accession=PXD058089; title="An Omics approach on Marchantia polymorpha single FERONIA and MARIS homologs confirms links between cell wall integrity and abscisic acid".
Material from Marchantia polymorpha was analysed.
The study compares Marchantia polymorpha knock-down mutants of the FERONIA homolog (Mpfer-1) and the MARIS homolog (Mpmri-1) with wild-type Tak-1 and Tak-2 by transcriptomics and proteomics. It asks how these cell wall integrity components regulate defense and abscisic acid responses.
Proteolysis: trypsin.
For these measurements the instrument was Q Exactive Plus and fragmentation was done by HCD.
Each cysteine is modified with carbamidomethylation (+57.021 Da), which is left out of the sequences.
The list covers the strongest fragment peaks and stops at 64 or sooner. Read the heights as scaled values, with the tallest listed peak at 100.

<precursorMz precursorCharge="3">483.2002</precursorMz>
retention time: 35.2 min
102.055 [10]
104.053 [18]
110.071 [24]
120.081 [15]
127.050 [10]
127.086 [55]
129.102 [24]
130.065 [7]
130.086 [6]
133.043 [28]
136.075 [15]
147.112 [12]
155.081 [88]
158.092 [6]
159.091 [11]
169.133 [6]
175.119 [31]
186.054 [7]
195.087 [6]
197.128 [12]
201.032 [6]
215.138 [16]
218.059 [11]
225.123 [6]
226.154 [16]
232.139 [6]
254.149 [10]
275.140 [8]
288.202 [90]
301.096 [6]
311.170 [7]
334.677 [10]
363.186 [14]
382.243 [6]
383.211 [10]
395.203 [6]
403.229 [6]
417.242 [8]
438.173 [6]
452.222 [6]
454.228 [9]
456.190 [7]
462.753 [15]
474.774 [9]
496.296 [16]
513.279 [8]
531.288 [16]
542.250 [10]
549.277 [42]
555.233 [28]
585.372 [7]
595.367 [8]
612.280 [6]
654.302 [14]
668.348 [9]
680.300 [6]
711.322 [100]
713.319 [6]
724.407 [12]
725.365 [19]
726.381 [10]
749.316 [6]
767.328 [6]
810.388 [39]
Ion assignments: imm M (104.053) | imm H (110.071) | a1 (133.043) | y1-NH3 (158.092) | imm W (159.091) | y1 (175.119) | b2 (218.059) | y2 (288.202) | b3-CH4SO (301.096) | y5^2 (334.677) | y6^2 (363.186) | y3 (403.229) | GHQD internal (438.173) | y4-H2O (513.279) | y4 (531.288) | y9^2 (542.250) | y5 (668.348) | y6 (725.365)
Ranked matches:
* CGM(ox)DGWGHQDIR | 99%
Theoretical neutral mass: 1446.5769 Da
Mass error: +1.3 ppm
Explained intensity: 31%
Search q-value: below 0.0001
From protein: AMP-dependent synthetase/ligase domain-containing protein (AXG93_333s1060, A0A176VUG2)
Residues: 387-398
Organism: Marchantia polymorpha
Precursor neutral mass: 1446.579 Da
Residues the ladder does not order: C1-G2, D4-W6
Looks chimeric with: EHGEVGASMPYNR (3+, m/z 482.89): y3 (452.222) | y4 (549.277) | b7 (680.300) | b8 (767.328)